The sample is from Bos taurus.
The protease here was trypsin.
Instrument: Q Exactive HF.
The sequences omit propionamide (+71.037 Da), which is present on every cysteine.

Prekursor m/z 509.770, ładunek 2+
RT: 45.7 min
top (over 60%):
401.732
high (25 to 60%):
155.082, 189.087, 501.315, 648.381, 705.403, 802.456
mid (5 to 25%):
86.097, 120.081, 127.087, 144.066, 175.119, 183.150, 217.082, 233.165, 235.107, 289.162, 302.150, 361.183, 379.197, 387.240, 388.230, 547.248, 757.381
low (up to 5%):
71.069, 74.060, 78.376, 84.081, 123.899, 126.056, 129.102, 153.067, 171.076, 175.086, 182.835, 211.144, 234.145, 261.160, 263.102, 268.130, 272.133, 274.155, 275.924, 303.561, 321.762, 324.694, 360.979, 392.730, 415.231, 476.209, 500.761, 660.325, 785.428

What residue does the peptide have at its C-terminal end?
Arginine, written R.

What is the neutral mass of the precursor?
1017.525 Da, obtained as 2 × (m/z − 1.00728).

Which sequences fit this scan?
  DTPGFIVNR: confident, 99%

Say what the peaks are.
mz,ion
74.060,Imm-T
86.097,Imm-L/I
120.081,Imm-F
127.087,internal PG-CO
155.082,internal PG
175.119,y1
189.087,a2
217.082,b2
233.165,internal FI-CO
261.160,internal FI
272.133,y2-NH3
289.162,y2
302.150,internal PGF
324.694,y5^2+
388.230,y3
401.732,y7^2+
415.231,internal PGFI
500.761,p-H2O^2+
501.315,y4
648.381,y5
705.403,y6
785.428,y7-NH3
802.456,y7

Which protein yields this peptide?
Hydroxyacyl-coenzyme A dehydrogenase, mitochondrial (HADH, F1N338), residues 213 to 221 (not unique: other genes encoding it, 1).